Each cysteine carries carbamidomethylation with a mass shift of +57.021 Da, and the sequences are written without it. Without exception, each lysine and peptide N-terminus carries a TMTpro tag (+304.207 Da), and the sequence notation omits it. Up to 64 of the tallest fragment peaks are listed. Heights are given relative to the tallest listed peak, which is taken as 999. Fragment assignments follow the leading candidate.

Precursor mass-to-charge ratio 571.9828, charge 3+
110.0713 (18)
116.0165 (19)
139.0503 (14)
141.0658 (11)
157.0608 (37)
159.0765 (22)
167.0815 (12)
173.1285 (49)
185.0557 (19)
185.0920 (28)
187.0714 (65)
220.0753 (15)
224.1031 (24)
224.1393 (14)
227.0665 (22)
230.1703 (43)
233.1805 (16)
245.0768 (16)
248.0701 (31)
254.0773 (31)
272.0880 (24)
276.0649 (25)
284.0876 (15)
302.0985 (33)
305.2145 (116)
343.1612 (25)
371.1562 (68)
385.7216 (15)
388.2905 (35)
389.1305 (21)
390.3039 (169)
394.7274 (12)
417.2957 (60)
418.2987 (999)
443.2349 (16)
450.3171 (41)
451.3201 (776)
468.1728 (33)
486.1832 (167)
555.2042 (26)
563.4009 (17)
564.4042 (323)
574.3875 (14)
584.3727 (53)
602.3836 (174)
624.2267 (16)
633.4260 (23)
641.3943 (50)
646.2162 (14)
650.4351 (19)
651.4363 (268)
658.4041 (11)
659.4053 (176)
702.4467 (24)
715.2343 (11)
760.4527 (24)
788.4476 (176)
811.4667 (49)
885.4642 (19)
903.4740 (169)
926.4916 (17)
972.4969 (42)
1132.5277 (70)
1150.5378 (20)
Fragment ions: {"int(GE-CO)": 159.0765, "int(PS-H2O)": 167.0815, "int(PS)": 185.0920, "int(GE)": 187.0714, "int(CS-CO)": 220.0753, "int(ED-H2O)": 227.0665, "int(ED)": 245.0768, "int(CS)": 248.0701, "int(DC)": 276.0649, "int(GED-H2O)": 284.0876, "int(GED)": 302.0985, "whole tag": 305.2145, "int(PSGE)": 371.1562, "int(SGED)": 389.1305, "a1": 390.3039, "b1": 418.2987, "y1": 451.3201, "int(PSGED)": 486.1832, "y2": 564.4042, "a3": 574.3875, "b3-H2O": 584.3727, "b3": 602.3836, "y3-H2O": 633.4260, "b4-H2O": 641.3943, "int(PSGEDC)": 646.2162, "y3": 651.4363, "b4": 659.4053, "a5": 760.4527, "b5": 788.4476, "y4": 811.4667, "b6-H2O": 885.4642, "b6": 903.4740, "y5": 926.4916, "b8-H2O": 1132.5277, "b8": 1150.5378}
Candidate peptides:
1) IPSGEDCSLK, 0.99
Modifications: only the fixed ones | Elemental formula: C61[13C]14H126N14[15N]4O24S | Calculated monoisotopic mass: 1712.9264 Da | Precursor error: +0.1 ppm | Backbone bonds with an ion: 8 of 9 | Source protein: Protein SGT1 homolog (Sugt1, B0BN85) | Protein positions: 183-192 | Taxon: Rattus norvegicus | Observed mass: 1712.927 Da

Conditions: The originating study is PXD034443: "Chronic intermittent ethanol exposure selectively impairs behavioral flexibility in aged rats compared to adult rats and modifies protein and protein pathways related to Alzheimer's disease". The analysed material came from Rattus norvegicus. Experimental condition: material: hippocampus; time: young adult (8 weeks old at start); tmt mix: ethanol gavage and water gavage rats; fraction: 1. The protease used was trypsin. Instrument of acquisition: Q Exactive HF.